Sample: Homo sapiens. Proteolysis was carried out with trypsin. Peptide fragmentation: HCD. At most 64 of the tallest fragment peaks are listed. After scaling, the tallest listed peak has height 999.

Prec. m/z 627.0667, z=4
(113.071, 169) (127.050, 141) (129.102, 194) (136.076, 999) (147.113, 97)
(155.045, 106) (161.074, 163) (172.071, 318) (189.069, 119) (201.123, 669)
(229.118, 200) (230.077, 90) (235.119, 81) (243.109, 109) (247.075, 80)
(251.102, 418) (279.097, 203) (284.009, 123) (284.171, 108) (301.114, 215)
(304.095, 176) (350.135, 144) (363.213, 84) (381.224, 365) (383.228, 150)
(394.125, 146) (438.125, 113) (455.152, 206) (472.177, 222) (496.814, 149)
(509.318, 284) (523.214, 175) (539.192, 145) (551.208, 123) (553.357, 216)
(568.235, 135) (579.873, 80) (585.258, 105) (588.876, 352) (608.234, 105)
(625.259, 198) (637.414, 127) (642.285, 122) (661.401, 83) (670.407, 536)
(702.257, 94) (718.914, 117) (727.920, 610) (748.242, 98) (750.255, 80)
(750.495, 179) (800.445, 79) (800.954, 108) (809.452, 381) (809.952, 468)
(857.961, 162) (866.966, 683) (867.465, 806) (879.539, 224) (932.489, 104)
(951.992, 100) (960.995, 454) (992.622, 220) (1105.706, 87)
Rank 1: GNANDIGMDYDYALLELKKPHK (0.99)
PTMs: none
Chemical formula: C111H173N29O35S
Precursor error: +0.3 ppm
Share of listed intensity explained: 89%
Protein's organism: Homo sapiens
Fragment annotation: 136.076 immonium Y; 867.465 y14 2+ isotope; 866.966 y14 2+; 201.123 int. DI-CO; 727.920 y12 2+; 670.407 y11 2+; 809.952 y13 2+ isotope; 960.995 y16 2+; 251.102 int. DY-CO; 809.452 y13 2+; 381.224 y3; 588.876 y10 2+; 172.071 b2; 509.318 y4; 879.539 y7; 472.177 b5; 992.622 y8; 553.357 y9 2+; 301.114 int. AND; 455.152 b5-NH3; 279.097 int. DY; 229.118 int. DI; 625.259 b7-NH3; 129.102 y1-H2O; 750.495 y6; 304.095 int. GMD; 161.074 int. GM-CO; 857.961 y14-H2O 2+; 496.814 y8 2+; 394.125 int. DYD; 350.135 int. DYA; 568.235 b6-NH3; 637.414 y5; 642.285 b7; 189.069 int. GM; 718.914 y12-H2O 2+; 243.109 b3; 800.954 y13-H2O 2+ isotope; 284.171 y2; 155.045 b2-NH3; 585.258 b6; 932.489 y15 2+; 951.992 y16-H2O 2+; 147.113 y1; 230.077 int. ND; 1105.706 y9; 363.213 y3-H2O; 661.401 y11-H2O 2+; 235.119 int. PH; 247.075 int. MD; 579.873 y10-H2O 2+; 800.445 y13-H2O 2+